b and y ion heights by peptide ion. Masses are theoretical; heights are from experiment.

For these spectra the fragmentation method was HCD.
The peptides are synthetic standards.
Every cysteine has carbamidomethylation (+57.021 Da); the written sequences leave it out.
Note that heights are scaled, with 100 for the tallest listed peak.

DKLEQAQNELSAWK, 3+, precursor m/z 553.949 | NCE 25
147.113[16] (y1)
244.129[15] (b2)
246.134[2] (y4 2+)
302.676[7] (y5 2+)
307.661[21] (b5 2+)
333.192[20] (y2)
343.179[24] (b6 2+)
357.213[11] (b3)
404.229[19] (y3)
407.209[13] (b7 2+)
424.219[10] (y7 2+)
464.230[16] (b8 2+)
486.256[29] (b4)
488.248[12] (y8 2+)
491.261[100] (y4)
523.767[11] (y9 2+)
528.751[41] (b9 2+)
585.293[3] (b10 2+)
587.796[8] (y10 2+)
604.345[93] (y5)
614.314[45] (b5)
628.810[2] (b11 2+)
652.318[1] (y11 2+)
685.352[36] (b6)
708.859[4] (y12 2+)
733.388[34] (y6)
813.410[20] (b7)
847.431[85] (y7)
927.453[8] (b8)
975.489[10] (y8)
1046.526[3] (y9)
1056.496[13] (b9)
1327.649[1] (b12)

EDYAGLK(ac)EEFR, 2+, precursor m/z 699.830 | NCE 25
175.119[5] (y1)
245.077[17] (b2)
322.187[11] (y2)
375.693[2] (y5 2+)
408.140[23] (b3)
432.235[2] (y6 2+)
451.230[10] (y3)
460.745[7] (y7 2+)
479.177[10] (b4)
496.264[14] (y8 2+)
536.199[5] (b5)
577.796[25] (y9 2+)
580.273[33] (y4)
635.309[2] (y10 2+)
649.283[7] (b6)
750.378[62] (y5)
819.388[5] (b7)
863.462[18] (y6)
920.484[100] (y7)
948.431[2] (b8)
991.521[37] (y8)
1077.474[1] (b9)
1154.584[9] (y9)
1269.611[1] (y10)

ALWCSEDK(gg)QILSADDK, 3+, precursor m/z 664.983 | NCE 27
147.113[8] (y1)
185.128[24] (b2)
189.087[2] (y3 2+)
262.140[25] (y2)
324.664[2] (y6 2+)
371.208[15] (b3)
377.167[10] (y3)
381.206[2] (y7 2+)
445.235[1] (y8 2+)
448.204[18] (y4)
531.238[6] (b4)
535.236[79] (y5)
552.743[3] (b8 2+)
566.304[8] (y9 2+)
616.772[9] (b9 2+)
618.270[2] (b5)
623.817[9] (y10 2+)
648.320[100] (y6)
673.314[4] (b10 2+)
688.339[3] (y11 2+)
731.855[23] (y12 2+)
747.313[3] (b6)
761.404[44] (y7)
811.870[45] (y13 2+)
862.340[9] (b7)
889.463[14] (y8)
904.910[58] (y14 2+)
961.452[2] (y15 2+)
1104.478[4] (b8)
1131.600[2] (y9)
1232.536[8] (b9)
1246.627[4] (y10)
1345.620[2] (b10)
1375.670[2] (y11)
1462.702[7] (y12)

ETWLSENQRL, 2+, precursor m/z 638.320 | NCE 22
231.098[6] (b2)
288.203[5] (y2)
416.262[4] (y3)
417.177[21] (b3)
430.235[4] (y7 2+)
523.275[32] (y8 2+)
530.261[8] (b4)
530.305[10] (y4)
572.773[6] (b9 2+)
573.799[3] (y9 2+)
617.293[3] (b5)
659.347[21] (y5)
746.379[100] (y6)
859.463[29] (y7)
1045.542[13] (y8)

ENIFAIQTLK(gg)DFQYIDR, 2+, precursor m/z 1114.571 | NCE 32
175.119[50] (y1)
244.093[84] (b2)
290.146[28] (y2)
357.177[47] (b3)
504.245[19] (b4)
566.293[36] (y4)
575.282[47] (b5)
841.420[64] (y6)
956.447[67] (y7)
1198.585[63] (y8)
1311.669[56] (y9)
1412.717[98] (y10)
1540.775[100] (y11)
1653.859[51] (y12)
1724.897[35] (y13)

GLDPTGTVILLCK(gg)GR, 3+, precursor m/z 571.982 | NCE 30
171.113[76] (b2)
175.119[8] (y1)
232.140[18] (y2)
286.140[42] (b3)
317.658[8] (y4 2+)
374.200[14] (y5 2+)
430.742[9] (y6 2+)
474.278[22] (y3)
487.284[4] (y7 2+)
536.818[3] (y8 2+)
587.342[3] (y9 2+)
615.853[7] (y10 2+)
634.309[100] (y4)
642.309[3] (b7)
666.377[13] (y11 2+)
714.903[83] (y12 2+)
741.378[6] (b8)
747.393[93] (y5)
772.417[20] (y13 2+)
854.462[6] (b9)
860.477[80] (y6)
973.561[66] (y7)
1072.630[23] (y8)
1173.677[6] (y9)
1230.699[16] (y10)
1331.746[8] (y11)

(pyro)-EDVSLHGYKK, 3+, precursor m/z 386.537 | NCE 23
147.113[6] (y1)
227.066[8] (b2)
316.679[17] (y5 2+)
326.135[2] (b3)
373.221[13] (y6 2+)
413.167[2] (b4)
416.737[100] (y7 2+)
466.272[23] (y8 2+)
495.293[7] (y4)
506.248[1] (b9 2+)
523.785[6] (y9 2+)
632.352[6] (y5)

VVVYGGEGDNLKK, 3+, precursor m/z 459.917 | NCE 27
147.113[7] (y1)
199.144[59] (b2)
275.208[4] (y2)
298.213[7] (b3)
337.695[2] (y6 2+)
388.292[1] (y3)
402.217[1] (y7 2+)
430.727[7] (y8 2+)
459.238[41] (y9 2+)
502.335[6] (y4)
540.770[97] (y10 2+)
590.304[100] (y11 2+)
617.362[2] (y5)
639.838[17] (y12 2+)
674.383[15] (y6)
803.426[4] (y7)
860.447[11] (y8)
917.469[69] (y9)
1080.532[14] (y10)

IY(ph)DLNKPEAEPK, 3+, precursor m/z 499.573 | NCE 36
147.113[19] (y1)
244.166[100] (y2)
335.674[15] (y6 2+)
357.121[26] (b2)
373.208[2] (y3)
399.721[3] (y7 2+)
444.245[12] (y4)
456.743[2] (y8 2+)
462.715[1] (b7 2+)
472.148[92] (b3)
562.755[3] (b9 2+)
570.798[4] (y10 2+)
573.288[12] (y5)
585.232[12] (b4)
670.341[56] (y6)
692.313[6] (y11 2+)
699.275[5] (b5)
798.436[5] (y7)
912.479[5] (y8)

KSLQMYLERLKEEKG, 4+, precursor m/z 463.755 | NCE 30
204.134[8] (y2)
216.134[2] (b2)
229.142[3] (b4 2+)
287.171[1] (y7 3+)
329.218[7] (b3)
333.177[6] (y3)
367.880[7] (y9 3+)
422.235[14] (y10 3+)
430.253[3] (y7 2+)
457.277[21] (b4)
462.219[3] (y4)
465.915[5] (y11 3+)
494.775[31] (y8 2+)
551.317[100] (y9 2+)
575.308[3] (b9 2+)
588.317[23] (b5)
590.314[3] (y5)
632.848[74] (y10 2+)
698.369[22] (y11 2+)
703.398[1] (y6)
751.381[3] (b6)
762.398[7] (y12 2+)
988.542[1] (y8)